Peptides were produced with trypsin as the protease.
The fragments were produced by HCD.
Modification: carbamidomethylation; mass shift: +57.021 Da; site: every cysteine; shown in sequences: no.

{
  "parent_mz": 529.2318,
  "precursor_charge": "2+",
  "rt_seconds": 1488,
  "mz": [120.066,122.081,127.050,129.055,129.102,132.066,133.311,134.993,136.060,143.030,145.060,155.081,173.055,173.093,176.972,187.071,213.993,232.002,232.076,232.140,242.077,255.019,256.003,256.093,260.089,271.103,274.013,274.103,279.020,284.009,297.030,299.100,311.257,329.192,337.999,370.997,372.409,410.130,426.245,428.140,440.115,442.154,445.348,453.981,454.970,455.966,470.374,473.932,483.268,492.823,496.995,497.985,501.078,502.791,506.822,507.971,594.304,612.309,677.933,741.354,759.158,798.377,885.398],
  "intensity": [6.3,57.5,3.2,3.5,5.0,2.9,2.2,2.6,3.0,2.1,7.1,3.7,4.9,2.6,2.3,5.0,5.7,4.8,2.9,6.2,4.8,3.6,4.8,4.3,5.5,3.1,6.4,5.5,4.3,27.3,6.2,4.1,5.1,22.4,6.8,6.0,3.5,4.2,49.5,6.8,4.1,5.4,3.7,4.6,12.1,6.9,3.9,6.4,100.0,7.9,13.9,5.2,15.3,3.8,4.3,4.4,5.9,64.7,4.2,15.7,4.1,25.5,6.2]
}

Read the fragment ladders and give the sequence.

Precursor m/z = 529.2318, charge = 2+, neutral mass = 1056.449 Da.

Beginning at water plus a proton (19.018), read the y ions from the C-terminus:
y2 232.140: +213.122 = a gap that may be G + R, or N + V (this step gives no order)
y3 329.192: +97.052 = P
y4 426.245: +97.053 = P
y5 483.268: +57.023 = G
y6 612.309: +129.041 = E
y7 741.354: +129.045 = E
y8 798.377: +57.023 = G
y9 885.398: +87.021 = S
From the last y ion to the whole peptide (MH+): 172.06 = a gap that may be D + G (this step gives no order)

b series | from N-terminus | start H+ (1.007):
b2 173.055: +172.048 = a gap that may be D + G (this step gives no order)
b3 260.089: +87.034 = S

The steps fix [gap 172.048]SGEEGPP[gap 213.122], where a mass stands for residues that they leave open.

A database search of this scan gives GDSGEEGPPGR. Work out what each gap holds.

GD weighs 172.048, for the gap of 172.048.
GR weighs 213.123, for the gap of 213.122.
Calculated mass 1056.447 Da; observed 1056.449 Da.

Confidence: high
Fragment assignments: 145.060: a2, 155.081: int. GP, 173.055: b2, 187.071: int. GE, 232.140: y2, 242.077: b3-H2O, 256.093: int. SGE-H2O, 260.089: b3, 274.103: int. SGE, 299.100: b4-H2O, 329.192: y3, 426.245: y4, 428.140: b5-H2O, 483.268: y5, 594.304: y6-H2O, 612.309: y6, 741.354: y7, 798.377: y8, 885.398: y9